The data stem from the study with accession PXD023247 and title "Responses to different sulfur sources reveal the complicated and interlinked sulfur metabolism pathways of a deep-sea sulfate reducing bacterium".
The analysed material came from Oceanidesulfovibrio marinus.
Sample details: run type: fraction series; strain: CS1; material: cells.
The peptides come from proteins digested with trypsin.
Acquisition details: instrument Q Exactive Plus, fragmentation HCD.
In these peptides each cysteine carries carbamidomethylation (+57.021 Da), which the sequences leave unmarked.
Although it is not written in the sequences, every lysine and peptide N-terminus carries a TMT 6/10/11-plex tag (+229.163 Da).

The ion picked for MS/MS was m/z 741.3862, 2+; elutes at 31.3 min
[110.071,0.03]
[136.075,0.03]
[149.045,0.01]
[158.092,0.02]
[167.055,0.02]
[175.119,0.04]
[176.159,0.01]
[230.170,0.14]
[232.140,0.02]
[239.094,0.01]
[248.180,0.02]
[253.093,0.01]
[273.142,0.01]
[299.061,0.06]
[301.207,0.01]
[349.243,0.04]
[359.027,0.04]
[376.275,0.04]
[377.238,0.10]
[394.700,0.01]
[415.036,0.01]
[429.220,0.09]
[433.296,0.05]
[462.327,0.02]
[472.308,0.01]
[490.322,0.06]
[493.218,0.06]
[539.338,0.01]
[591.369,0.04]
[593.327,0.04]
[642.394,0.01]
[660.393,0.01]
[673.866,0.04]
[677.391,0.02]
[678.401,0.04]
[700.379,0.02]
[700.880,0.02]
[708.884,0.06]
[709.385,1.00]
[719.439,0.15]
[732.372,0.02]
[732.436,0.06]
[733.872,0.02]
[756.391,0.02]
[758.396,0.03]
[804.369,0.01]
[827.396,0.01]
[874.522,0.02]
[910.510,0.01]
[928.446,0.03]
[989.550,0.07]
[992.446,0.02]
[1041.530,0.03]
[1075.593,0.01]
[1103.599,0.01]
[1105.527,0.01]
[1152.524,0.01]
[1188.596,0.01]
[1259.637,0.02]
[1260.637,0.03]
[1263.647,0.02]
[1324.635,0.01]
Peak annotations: 175.119 is y1 +R; 232.140 is y2 +G; 493.218 is y4 +NM[+15.9949]; 804.369 is y7 +PVD; 992.446 is y9 +TS; 1105.527 is y10 +I; 377.238 is b1 +F; 490.322 is b2 +I; 591.369 is b3 +T; 678.401 is b4 +S; 874.522 is b6 +PV; 989.550 is b7 +D; 1103.599 is b8 +N; 158.092 is y1-17; 429.220 is y4-64; 827.396 is y8-64; 928.446 is y9-64; 1041.530 is y10-64; 472.308 is b2-18; 660.393 is b4-18; 349.243 is a1; 462.327 is a2; 1075.593 is a8; 709.385 is p-64(2+); 732.372 is p-18(2+); 230.170 is tag ion
Hits: {"FITSPVDNM[+15.9949]GR": "almost certain"}
Elemental formula: C61[13C]4H105N16[15N]O20S
Theoretical neutral mass: 1480.7547 Da
Mass error: +2.1 ppm
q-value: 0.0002
Measured neutral mass: 1480.758 Da
Residues the ladder does not order: P5-V6